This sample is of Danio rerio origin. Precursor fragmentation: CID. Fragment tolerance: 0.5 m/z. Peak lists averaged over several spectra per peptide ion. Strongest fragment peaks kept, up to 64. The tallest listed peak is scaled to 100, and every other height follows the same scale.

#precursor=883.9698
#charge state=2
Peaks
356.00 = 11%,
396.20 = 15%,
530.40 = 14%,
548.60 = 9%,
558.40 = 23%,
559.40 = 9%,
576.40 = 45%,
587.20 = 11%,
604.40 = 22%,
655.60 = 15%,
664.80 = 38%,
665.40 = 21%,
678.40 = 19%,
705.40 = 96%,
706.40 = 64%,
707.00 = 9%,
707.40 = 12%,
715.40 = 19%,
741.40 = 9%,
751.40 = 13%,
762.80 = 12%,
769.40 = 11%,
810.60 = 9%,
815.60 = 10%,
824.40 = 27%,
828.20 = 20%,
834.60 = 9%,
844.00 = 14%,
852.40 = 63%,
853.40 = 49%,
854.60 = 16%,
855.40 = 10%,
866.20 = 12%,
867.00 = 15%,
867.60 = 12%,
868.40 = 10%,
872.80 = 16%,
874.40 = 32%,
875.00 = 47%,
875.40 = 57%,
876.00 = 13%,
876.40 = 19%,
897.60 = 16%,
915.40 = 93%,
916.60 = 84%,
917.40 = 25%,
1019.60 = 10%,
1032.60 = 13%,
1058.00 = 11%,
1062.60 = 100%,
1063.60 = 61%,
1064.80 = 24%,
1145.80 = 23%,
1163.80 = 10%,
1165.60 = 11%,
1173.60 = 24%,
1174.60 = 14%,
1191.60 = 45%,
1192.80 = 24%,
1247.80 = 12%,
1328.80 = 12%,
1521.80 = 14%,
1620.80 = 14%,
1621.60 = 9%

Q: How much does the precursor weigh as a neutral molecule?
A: Neutral mass: 1765.925 Da; formula: (m/z − 1.00728) × 2.

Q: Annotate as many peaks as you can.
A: {"b5-H2O": 558.40, "b5-H2O iso1": 559.40, "b5": 576.40, "y5": 604.40, "y11²⁺": 664.80, "b6": 705.40, "y12²⁺": 715.40, "a7": 824.40, "b7": 852.40, "precursor-H2O²⁺": 875.40, "y8": 915.40, "b9-H2O": 1032.60, "y9": 1062.60, "y9 iso1": 1063.60, "y10-H2O": 1173.60, "y10": 1191.60, "y11": 1328.80, "b13": 1521.80, "b14": 1620.80}

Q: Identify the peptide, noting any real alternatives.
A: E[Glu->pyro-Glu]LLTHEFPTLTEQVK (almost certain)

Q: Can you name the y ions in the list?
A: y5, y8, y9, y10, y11 and y12.